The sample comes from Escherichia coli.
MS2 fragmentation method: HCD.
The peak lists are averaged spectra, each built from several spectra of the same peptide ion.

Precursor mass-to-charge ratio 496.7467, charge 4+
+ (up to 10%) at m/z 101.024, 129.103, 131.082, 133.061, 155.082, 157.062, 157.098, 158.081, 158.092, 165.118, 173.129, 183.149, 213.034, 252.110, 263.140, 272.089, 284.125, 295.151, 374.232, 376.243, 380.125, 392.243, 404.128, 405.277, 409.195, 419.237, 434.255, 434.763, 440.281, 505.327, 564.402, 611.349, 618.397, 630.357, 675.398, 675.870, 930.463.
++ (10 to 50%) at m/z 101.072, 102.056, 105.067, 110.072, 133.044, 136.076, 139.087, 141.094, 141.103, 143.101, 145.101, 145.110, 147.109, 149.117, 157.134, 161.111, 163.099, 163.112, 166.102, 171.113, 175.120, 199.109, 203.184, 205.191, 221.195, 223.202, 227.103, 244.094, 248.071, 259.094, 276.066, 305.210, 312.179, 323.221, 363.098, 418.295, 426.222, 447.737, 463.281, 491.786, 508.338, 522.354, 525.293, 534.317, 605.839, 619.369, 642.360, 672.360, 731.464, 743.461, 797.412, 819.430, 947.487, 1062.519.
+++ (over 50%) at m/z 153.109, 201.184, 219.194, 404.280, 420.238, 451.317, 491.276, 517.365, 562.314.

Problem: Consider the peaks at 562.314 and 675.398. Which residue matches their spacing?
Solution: The match is leucine or isoleucine (L/I): gap 113.084, residue mass 113.084.

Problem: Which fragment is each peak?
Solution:
* 175.120 = y1 +R
* 312.179 = y2 +H
* 426.222 = y3 +N
* 525.293 = y4 +V
* 672.360 = y5 +F
* 819.430 = y6 +F
* 947.487 = y7 +Q
* 1062.519 = y8 +D
* 420.238 = b1 +(itraq8)-D
* 491.276 = b2 +A
* 562.314 = b3 +A
* 675.398 = b4 +L
* 158.092 = y1-17
* 295.151 = y2-17
* 409.195 = y3-17
* 930.463 = y7-17
* 392.243 = a1
* 463.281 = a2
* 534.317 = a3
* 363.098 = internal SC(cam)D
* 404.128 = internal C(cam)DQ
* 101.072 = imm Q
* 110.072 = imm H
* 133.044 = imm C(cam)
* 305.210 = whole tag

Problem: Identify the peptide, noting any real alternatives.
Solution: (itraq8)-DAALSC(cam)DQFFVNHR (very strong, 99%)

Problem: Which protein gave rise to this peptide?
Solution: Small ribosomal subunit protein uS2 (rpsB, P0A7V0), residues 82 to 95.

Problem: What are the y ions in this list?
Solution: y1, y2, y3, y4, y5, y6, y7 and y8.